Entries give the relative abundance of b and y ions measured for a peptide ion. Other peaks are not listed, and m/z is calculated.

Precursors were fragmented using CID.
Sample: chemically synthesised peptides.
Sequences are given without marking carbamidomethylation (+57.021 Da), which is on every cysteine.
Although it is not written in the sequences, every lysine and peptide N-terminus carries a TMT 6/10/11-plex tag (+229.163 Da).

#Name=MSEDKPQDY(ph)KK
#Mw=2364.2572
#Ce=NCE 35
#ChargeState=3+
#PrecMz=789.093
m/z  Int.  Annotation
361.211  4  b1
376.276  5  y1
448.243  19  b2
488.785  25  y3++
525.289  25  b5++
546.299  3  y4++
573.815  2  b6++
577.285  9  b3
610.328  7  y5++
637.844  8  b7++
658.854  24  y6++
692.312  99  b4
695.358  54  b8++
733.534  3  y2
837.483  100  y7++
894.997  15  y8++
976.563  23  y3
995.502  3  b10++
1003.034  7  y10++
1049.570  13  b5
1091.590  3  y4
1219.649  3  y5
1274.682  2  b7
1316.702  9  y6
1389.708  12  b8
$$$$

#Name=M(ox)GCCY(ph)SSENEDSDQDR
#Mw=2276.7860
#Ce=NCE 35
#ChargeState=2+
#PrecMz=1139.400
m/z  Int.  Annotation
418.204  5  y3
594.258  2  b3
620.263  7  y5
735.290  3  y6
864.333  2  y7
978.376  2  y8
1084.350  4  b6
1107.418  100  y9
1300.425  2  b8
1658.537  6  b11
1860.596  4  b13
$$$$

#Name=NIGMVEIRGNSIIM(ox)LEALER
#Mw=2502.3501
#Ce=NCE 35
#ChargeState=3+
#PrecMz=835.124
m/z  Int.  Annotation
488.283  1  y4
744.428  1  b5
813.964  100  b13++
815.951  6  y14++
873.470  6  b6
1008.545  2  b16++
1024.037  1  y18++
1044.063  1  b17++
1142.655  2  b8
1165.126  1  b19++
$$$$

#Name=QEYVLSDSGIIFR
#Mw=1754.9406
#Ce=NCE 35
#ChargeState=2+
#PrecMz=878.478
m/z  Int.  Annotation
358.229  11  b1
435.271  2  y3
487.271  26  b2
605.377  3  y5
650.335  28  b3
692.409  100  y6
749.403  34  b4
807.436  5  y7
862.487  12  b5
894.468  17  y8
949.519  7  b6
1007.552  26  y9
1064.546  75  b7
1106.620  16  y10
1151.578  3  b8
1208.600  11  b9
1269.684  25  y11
1321.684  11  b10
1398.726  16  y12
1434.768  7  b11
1581.836  5  b12
$$$$

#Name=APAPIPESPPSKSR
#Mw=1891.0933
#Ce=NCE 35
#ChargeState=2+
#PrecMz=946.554
m/z  Int.  Annotation
301.207  16  b1
398.260  4  b2
469.297  20  b3
494.293  2  y7++
566.350  4  b4
607.341  19  y9++
619.409  1  y3
679.434  38  b5
712.409  25  y11++
747.927  2  y12++
796.454  80  y13++
803.494  3  y5
815.982  1  b12++
859.498  3  b13++
900.546  22  y6
905.529  19  b7
987.578  31  y7
992.561  8  b8
1116.621  2  y8
1213.674  100  y9
1326.758  3  y10
1423.811  33  y11
1494.848  3  y12
1591.901  60  y13
1717.989  3  b13
$$$$

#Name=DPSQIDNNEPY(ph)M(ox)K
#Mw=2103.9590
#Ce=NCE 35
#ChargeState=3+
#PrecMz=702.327
m/z  Int.  Annotation
345.197  2  b1
376.276  5  y1
383.674  1  y3++
432.200  100  y4++
496.722  6  y5++
523.311  2  y2
553.743  4  y6++
610.765  2  y7++
657.341  5  b4
668.278  3  y8++
766.341  1  y3
770.425  5  b5
863.394  26  y4
880.892  2  y12++
885.452  4  b6
999.494  3  b7
1113.537  4  b8
1242.580  24  b9
$$$$

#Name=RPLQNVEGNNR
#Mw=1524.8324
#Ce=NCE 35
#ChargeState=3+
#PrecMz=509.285
m/z  Int.  Annotation
175.119  17  y1
193.639  4  b1++
230.617  6  y4++
242.166  2  b2++
289.162  4  y2
298.708  9  b3++
344.672  13  y6++
362.737  19  b4++
386.271  17  b1
401.694  2  y7++
403.205  19  y3
419.758  45  b5++
460.226  100  y4
469.293  43  b6++
483.324  15  b2
533.814  70  b7++
562.325  38  b8++
570.791  13  y10++
589.269  87  y5
596.408  13  b3
619.346  79  b9++
676.368  49  b10++
688.337  32  y6
724.467  9  b4
802.380  23  y7
838.510  6  b5
930.439  4  y8
937.578  2  b6
1140.576  4  y10
$$$$

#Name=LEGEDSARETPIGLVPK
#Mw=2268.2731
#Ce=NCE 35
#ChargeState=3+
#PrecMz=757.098
m/z  Int.  Annotation
343.254  10  b1
376.276  11  y1
472.297  18  b2
473.328  100  y2
476.823  4  y7++
529.318  2  b3
544.283  10  b8++
572.397  13  y3
608.804  9  b9++
658.361  12  b4
659.328  13  b10++
669.919  3  y10++
685.481  5  y4
705.438  7  y11++
707.854  3  b11++
742.502  57  y5
748.954  58  y12++
764.396  3  b12++
773.388  49  b5
792.907  27  b13++
806.467  12  y13++
849.449  61  b14++
855.586  2  y6
860.420  5  b6
870.988  1  y14++
898.983  94  b15++
931.457  6  b7
947.510  2  b16++
952.639  13  y7
964.020  23  y16++
1053.687  4  y8
1182.729  1  y9
1317.648  2  b10
1796.959  6  b15
1797.991  3  y15
$$$$